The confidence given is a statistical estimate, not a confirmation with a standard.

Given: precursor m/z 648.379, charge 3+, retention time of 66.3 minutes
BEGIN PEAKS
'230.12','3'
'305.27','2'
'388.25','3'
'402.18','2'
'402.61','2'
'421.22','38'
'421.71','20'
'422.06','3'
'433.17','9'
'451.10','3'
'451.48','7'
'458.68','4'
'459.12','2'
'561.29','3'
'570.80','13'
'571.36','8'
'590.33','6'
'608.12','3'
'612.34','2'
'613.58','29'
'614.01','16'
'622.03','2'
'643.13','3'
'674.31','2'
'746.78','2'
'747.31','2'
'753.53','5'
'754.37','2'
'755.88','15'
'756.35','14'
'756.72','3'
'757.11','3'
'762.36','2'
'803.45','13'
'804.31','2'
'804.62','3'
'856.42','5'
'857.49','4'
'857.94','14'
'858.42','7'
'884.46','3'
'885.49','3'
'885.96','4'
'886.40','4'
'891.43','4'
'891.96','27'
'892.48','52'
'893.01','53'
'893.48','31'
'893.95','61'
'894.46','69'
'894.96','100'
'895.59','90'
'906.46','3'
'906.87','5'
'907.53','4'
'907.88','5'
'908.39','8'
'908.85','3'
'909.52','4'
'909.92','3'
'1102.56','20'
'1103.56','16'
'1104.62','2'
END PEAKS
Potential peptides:
  [+304.2071]-QGALELADAYRK[+304.2071] (probable, 90%)
Molecular formula: C74[13C]14H145N19[15N]4O25; Monoisotopic mass: 1942.1133 Da; Intensity explained: 17%; Backbone bonds with an ion: 6 of 11; Species: Streptomyces formicae
Assignments: y4++ = 421.22; b1+ = 433.17; y1+ = 451.48; b3+ = 561.29; y7++ = 570.80; y2-NH3+ = 590.33; b4+ = 674.31; y11++ = 755.88; b5+ = 803.45; b5+ isotope = 804.31; b8+ = 1102.56; b8+ isotope = 1103.56

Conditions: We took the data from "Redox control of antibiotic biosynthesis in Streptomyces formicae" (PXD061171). Source organism: Streptomyces formicae. Recorded for this sample: material: whole-cell biomass; medium: SFM agar; time: 5 days growth. The digesting enzyme was trypsin. The measurements used Orbitrap Eclipse as the mass spectrometer and CID for fragmentation. MS2 resolution: low (0.5 m/z tolerance).